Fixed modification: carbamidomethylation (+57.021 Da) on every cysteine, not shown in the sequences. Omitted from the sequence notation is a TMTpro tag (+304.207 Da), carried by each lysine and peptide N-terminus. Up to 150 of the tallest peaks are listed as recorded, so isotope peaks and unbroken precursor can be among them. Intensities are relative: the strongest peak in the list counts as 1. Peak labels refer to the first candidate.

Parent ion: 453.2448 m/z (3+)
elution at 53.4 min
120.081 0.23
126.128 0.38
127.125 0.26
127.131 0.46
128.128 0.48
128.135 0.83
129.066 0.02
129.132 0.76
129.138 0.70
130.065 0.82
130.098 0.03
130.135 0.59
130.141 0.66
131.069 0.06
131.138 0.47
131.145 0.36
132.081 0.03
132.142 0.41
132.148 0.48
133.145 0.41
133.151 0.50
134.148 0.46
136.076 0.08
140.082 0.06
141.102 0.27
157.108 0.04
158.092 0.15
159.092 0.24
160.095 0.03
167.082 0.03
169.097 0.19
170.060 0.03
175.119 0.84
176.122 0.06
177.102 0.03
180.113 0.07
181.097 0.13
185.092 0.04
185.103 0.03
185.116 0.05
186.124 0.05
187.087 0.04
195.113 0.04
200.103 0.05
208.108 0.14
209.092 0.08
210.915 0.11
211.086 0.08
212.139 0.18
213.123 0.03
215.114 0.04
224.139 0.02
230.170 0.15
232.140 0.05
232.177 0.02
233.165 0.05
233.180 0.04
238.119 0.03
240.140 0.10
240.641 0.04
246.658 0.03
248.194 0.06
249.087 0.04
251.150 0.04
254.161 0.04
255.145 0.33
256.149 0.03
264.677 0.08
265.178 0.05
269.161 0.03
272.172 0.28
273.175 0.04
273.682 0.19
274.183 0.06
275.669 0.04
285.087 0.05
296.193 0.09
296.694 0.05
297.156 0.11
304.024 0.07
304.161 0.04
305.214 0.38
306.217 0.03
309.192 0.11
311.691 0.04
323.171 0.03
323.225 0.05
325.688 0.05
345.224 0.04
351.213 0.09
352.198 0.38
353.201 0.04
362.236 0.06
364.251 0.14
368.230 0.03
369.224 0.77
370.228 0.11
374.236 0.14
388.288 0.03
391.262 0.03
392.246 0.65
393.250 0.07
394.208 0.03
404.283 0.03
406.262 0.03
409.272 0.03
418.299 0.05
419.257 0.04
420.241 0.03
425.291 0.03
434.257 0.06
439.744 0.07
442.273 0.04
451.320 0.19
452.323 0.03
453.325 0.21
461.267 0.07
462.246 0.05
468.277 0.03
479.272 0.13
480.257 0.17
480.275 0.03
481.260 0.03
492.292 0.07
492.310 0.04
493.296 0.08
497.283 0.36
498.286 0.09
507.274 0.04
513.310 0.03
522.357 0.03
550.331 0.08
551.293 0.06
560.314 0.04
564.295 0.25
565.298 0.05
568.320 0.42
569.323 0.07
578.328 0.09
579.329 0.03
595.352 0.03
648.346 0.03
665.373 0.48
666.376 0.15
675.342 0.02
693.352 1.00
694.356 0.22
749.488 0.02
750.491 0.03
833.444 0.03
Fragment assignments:
175.119 y1
272.172 y2
369.224 y3
185.116 y3^2
497.283 y4
568.320 y5
665.373 y6
392.246 b1
578.328 b2
693.352 b3
157.108 y1-H2O
158.092 y1-NH3
254.161 y2-H2O
255.145 y2-NH3
351.213 y3-H2O
352.198 y3-NH3
479.272 y4-H2O
480.257 y4-NH3
551.293 y5-NH3
648.346 y6-NH3
560.314 b2-H2O
675.342 b3-H2O
364.251 a1
550.331 a2
141.102 int(PA-CO)
169.097 int(PA)
195.113 int(PP)
200.103 int(AQ)
297.156 int(PAQ)
323.171 int(QPP)
394.208 int(PAQP)
159.092 W immonium
305.214 tag ion
126.128 tag reporter
127.125 tag reporter
127.131 tag reporter
128.128 tag reporter
128.135 tag reporter
129.132 tag reporter
129.138 tag reporter
130.135 tag reporter
130.141 tag reporter
131.138 tag reporter
131.145 tag reporter
132.142 tag reporter
132.148 tag reporter
133.145 tag reporter
133.151 tag reporter
134.148 tag reporter
160.095 W immonium 13C
176.122 y1 13C
256.149 y2-NH3 13C
273.175 y2 13C
306.217 tag ion 13C
353.201 y3-NH3 13C
370.228 y3 13C
393.250 b1 13C
480.275 y4-H2O 13C
481.260 y4-NH3 13C
498.286 y4 13C
569.323 y5 13C
579.329 b2 13C
666.376 y6 13C
694.356 b3 13C
Possible peptides:
  SWDPAQPPR, 99%
Elemental formula: C55[13C]7H93N15[15N]2O17
Calculated monoisotopic mass: 1356.7111 Da
Precursor error: +1.1 ppm
Backbone bonds with an ion: 8 of 8
Neutral mass: 1356.713 Da
Order not fixed by the main ion series: none

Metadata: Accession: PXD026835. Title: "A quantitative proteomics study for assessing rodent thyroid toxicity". The sample under study is from Rattus norvegicus. Conditions of this sample: strain: Wistar (RjHan:WI), male; material: liver; fraction: 2. Digestion enzyme: trypsin. Spectra from Q Exactive HF, fragmentation method HCD.